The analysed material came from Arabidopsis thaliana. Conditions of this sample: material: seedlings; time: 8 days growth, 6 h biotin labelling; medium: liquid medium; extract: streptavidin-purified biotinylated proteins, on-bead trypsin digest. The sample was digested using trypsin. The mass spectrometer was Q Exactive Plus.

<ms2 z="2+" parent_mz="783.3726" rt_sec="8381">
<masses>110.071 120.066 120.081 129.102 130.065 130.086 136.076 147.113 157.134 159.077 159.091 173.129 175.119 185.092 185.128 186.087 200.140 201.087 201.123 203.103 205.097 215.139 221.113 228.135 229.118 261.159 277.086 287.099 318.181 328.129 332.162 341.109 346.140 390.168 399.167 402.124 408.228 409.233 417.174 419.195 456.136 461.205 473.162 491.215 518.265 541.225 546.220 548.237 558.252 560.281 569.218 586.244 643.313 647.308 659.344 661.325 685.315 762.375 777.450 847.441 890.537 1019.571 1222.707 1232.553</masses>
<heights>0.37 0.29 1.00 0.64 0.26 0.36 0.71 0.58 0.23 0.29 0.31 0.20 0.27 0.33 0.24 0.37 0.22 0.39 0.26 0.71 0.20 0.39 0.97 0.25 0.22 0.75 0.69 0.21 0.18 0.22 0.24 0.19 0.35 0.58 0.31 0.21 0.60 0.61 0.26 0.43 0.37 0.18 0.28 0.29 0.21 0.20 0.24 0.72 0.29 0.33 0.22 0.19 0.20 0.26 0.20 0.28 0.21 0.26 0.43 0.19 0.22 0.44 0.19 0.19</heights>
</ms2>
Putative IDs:
- ANDGDIVSAIM(ox)ELTT: secure
Formula: C64H108N16O27S; Calculated monoisotopic mass: 1564.7291 Da; Explained intensity: 19%; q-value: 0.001; Order not fixed by the main ion series: A1-N2, D3-D5, S8-E12
Ion assignments:
120.066,y1
186.087,b2
203.103,y2-H2O
221.113,y2
341.109,b4-NH3
456.136,b5-NH3
473.162,b5
558.252,a6
569.218,b6-NH3
586.244,b6
685.315,b7
1232.553,b12